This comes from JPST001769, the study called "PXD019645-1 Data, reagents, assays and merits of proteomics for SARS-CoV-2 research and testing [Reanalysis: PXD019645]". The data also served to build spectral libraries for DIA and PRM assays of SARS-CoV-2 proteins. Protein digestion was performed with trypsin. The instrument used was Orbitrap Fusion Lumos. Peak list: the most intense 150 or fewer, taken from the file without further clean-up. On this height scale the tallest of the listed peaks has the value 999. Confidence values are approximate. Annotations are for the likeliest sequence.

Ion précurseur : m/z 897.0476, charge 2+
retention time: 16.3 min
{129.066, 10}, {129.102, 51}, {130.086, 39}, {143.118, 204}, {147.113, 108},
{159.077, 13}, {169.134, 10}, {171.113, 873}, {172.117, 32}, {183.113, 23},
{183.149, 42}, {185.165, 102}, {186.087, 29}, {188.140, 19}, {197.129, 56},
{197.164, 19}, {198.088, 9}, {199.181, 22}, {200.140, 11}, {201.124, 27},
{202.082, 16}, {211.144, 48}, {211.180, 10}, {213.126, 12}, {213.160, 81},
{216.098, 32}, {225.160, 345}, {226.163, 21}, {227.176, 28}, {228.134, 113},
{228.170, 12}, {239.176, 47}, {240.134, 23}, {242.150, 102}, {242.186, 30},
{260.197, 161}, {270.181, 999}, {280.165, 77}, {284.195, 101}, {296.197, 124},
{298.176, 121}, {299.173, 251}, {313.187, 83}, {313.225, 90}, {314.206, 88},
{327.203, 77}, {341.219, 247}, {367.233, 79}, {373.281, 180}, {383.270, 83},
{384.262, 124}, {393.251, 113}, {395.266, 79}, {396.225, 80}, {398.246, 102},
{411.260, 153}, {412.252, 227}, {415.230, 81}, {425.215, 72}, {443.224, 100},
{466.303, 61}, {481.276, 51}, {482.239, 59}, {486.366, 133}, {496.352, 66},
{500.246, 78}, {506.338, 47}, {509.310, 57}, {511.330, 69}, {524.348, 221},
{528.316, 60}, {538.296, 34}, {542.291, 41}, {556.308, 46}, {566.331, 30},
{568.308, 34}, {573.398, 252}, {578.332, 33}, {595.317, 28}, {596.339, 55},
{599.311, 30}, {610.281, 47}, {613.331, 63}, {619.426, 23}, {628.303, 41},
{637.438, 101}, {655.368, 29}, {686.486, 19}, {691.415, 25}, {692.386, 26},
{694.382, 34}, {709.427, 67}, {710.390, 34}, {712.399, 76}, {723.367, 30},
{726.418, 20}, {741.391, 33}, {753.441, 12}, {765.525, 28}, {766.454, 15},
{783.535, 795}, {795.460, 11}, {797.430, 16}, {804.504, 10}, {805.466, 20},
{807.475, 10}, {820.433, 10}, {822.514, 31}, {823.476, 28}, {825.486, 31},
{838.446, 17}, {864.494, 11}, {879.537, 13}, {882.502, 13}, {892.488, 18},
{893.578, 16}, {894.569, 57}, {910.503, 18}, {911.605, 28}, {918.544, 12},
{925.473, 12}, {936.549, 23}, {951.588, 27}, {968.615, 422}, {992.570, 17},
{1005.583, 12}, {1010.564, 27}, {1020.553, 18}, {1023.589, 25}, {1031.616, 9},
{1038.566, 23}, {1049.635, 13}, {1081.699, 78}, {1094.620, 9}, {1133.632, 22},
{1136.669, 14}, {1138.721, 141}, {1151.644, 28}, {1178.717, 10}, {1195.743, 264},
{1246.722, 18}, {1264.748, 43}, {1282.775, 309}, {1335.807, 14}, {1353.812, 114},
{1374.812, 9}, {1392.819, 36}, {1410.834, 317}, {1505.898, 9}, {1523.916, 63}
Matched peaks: 147.113 -> y(1) +K | 260.197 -> y(2) +L | 373.281 -> y(3) +L | 486.366 -> y(4) +L | 573.398 -> y(5) +S | 686.486 -> y(6) +L | 783.535 -> y(7) +P | 968.615 -> y(9) +GQ | 1081.699 -> y(10) +I | 1138.721 -> y(11) +G | 1195.743 -> y(12) +G | 1282.775 -> y(13) +S | 1353.812 -> y(14) +A | 1410.834 -> y(15) +G | 1523.916 -> y(16) +L | 171.113 -> b(2) +VA | 270.181 -> b(3) +V | 383.270 -> b(4) +L | 511.330 -> b(6) +GA | 712.399 -> b(9) +SGG | 825.486 -> b(10) +I | 882.502 -> b(11) +G | 1010.564 -> b(12) +Q | 129.102 -> y(1)-H2O | 130.086 -> y(1)-NH3 | 765.525 -> y(7)-H2O | 893.578 -> y(8)-H2O | 894.569 -> y(8)-NH3 | 951.588 -> y(9)-NH3 | 1178.717 -> y(12)-NH3 | 1335.807 -> y(14)-H2O | 1392.819 -> y(15)-H2O | 1505.898 -> y(16)-H2O | 694.382 -> b(9)-H2O | 807.475 -> b(10)-H2O | 864.494 -> b(11)-H2O | 143.118 -> a(2) | 242.186 -> a(3) | 129.066 -> int(GA) | 159.077 -> int(AS) | 183.113 -> int(LS-H2O) | 183.149 -> int(PL-CO) | 185.165 -> int(VL-CO) | 186.087 -> int(GQ) | 198.088 -> int(GAS-H2O) | 199.181 -> int(LL-CO) | 201.124 -> int(LS) | 202.082 -> int(SGG) | 211.144 -> int(PL) | 213.160 -> int(VL) | 216.098 -> int(GAS) | 227.176 -> int(LL) | 228.134 -> int(GGI) | 242.150 -> int(LGA) | 280.165 -> int(PLS-H2O) | 284.195 -> int(AVL) | 296.197 -> int(LSL-H2O) | 298.176 -> int(PLS) | 299.173 -> int(IGQ) | 314.206 -> int(LSL) | 341.219 -> int(AVLG) | 396.225 -> int(IGQP) | 411.260 -> int(PLSL) | 524.348 -> int(PLSLL) | 172.117 -> b(2) isotope
Top hit: VAVLGASGGIGQPLSLLLK
How sure: very high, 99%
Modified residues: none; Calculated mass: 1792.0822 Da; Error: -0.9 ppm; Share of listed intensity explained: 69%